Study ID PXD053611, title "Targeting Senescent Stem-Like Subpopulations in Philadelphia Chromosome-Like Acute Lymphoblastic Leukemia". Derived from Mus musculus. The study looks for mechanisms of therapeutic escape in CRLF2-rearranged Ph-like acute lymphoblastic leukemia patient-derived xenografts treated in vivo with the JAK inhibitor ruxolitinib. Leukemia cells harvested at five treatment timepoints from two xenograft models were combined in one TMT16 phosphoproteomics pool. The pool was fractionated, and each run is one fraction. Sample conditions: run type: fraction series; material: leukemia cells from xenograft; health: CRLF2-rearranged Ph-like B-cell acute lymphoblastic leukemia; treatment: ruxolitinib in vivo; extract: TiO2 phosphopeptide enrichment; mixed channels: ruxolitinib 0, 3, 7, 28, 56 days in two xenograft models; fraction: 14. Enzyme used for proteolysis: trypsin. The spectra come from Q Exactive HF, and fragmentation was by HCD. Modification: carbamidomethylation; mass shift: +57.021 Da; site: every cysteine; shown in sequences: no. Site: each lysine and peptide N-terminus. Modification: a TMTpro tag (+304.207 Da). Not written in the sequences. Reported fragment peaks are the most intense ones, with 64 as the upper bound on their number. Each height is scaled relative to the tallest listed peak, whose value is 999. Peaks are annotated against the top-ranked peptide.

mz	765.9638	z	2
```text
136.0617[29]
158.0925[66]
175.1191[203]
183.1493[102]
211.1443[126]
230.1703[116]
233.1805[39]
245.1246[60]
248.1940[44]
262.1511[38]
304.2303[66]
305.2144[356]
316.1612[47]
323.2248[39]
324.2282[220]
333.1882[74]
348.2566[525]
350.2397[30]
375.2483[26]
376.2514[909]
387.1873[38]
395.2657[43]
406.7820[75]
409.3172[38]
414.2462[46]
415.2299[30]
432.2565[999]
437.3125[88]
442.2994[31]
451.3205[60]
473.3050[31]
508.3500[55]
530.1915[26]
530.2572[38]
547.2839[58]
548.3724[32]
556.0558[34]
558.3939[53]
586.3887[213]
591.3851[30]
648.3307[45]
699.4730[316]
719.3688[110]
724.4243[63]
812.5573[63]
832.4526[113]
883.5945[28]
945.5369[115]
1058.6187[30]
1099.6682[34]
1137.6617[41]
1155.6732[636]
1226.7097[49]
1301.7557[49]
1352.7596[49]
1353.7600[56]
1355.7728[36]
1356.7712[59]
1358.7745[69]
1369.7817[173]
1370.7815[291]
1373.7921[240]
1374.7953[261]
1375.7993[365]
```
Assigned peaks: 432.2565 y4; 376.2514 b1; 1155.6732 y11; 348.2566 a1; 305.2144 whole tag; 699.4730 b4; 324.2282 internal PIL; 586.3887 b3; 175.1191 y1; 211.1443 internal PI; 945.5369 y9; 832.4526 y8; 719.3688 y7; 183.1493 internal PI-CO; 437.3125 internal PILI; 333.1882 y3; 158.0925 y1-NH3; 812.5573 b5; 245.1246 y2-NH3; 547.2839 y5; 508.3500 internal PILIA; 558.3939 a3; 316.1612 y3-NH3; 414.2462 y4-H2O; 648.3307 y6; 1137.6617 y11-H2O; 530.2572 y5-NH3; 387.1873 internal ATDV; 262.1511 y2; 1099.6682 b8; 473.3050 b2; 415.2299 y4-NH3; 1058.6187 y10; 883.5945 b6
Call: APILIATDVASR
Confidence in the match: 0.99
Lower-ranked matches: none found
Modifications: only the fixed ones | Elemental formula: C62[13C]7H120N16[15N]2O20 | Theoretical neutral mass: 1529.9102 Da | Observed mass: 1529.913 Da | Order not shown by the fragments: none